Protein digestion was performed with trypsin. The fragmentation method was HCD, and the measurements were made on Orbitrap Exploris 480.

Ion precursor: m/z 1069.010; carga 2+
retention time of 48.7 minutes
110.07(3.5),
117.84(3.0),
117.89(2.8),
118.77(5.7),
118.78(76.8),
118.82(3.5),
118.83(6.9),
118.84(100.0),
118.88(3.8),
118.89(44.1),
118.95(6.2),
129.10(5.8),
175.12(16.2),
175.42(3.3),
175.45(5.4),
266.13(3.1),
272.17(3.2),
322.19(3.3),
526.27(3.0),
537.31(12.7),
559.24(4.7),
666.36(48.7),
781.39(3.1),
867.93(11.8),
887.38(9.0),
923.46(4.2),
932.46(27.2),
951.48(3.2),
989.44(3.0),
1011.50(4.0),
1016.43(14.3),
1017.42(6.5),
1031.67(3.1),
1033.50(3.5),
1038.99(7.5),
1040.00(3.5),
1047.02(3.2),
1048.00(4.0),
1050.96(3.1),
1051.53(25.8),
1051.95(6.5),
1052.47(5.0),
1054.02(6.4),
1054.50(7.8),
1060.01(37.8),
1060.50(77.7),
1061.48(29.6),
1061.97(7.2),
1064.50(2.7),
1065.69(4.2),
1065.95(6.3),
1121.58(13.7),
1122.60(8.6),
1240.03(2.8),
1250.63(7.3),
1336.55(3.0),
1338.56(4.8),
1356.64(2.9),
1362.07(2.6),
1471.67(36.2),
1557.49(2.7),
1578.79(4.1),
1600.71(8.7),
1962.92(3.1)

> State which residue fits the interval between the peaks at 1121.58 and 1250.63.
The distance between the peaks is 129.05, which fits the residue mass of glutamate (E), 129.04.

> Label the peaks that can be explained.
y1 +R 175.12
y2 +F 322.19
y4 +SK 537.31
y5 +E 666.36
y6 +D 781.39
y8 +GI 951.48
y10 +GI 1121.58
y11 +E 1250.63
y14 +AQE 1578.79
y15^2+ +R 867.93
y16^2+ +E 932.46
b5 559.24
b8 +AQE 887.38
b9 +E 1016.43
b13 1356.64
b14 +D 1471.67
b15 +E 1600.71
b18 +SKF 1962.92
y16-18^2+ 923.46
precursor-18^2+ 1060.01
precursor-17^2+ 1060.50

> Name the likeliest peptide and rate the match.
SGEERAQEEGIGIDESKFR, 99%

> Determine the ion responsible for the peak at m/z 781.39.
The annotation at m/z 781.39 is y6, which stands for the last 6 residues (DESKFR), charge 1+.

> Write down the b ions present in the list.
b5, b8, b9, b13, b14, b15 and b18.

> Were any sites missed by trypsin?
2 in total, after R5 and K17.

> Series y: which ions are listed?
y1, y2, y4, y5, y6, y8, y10, y11, y14, y15 and y16.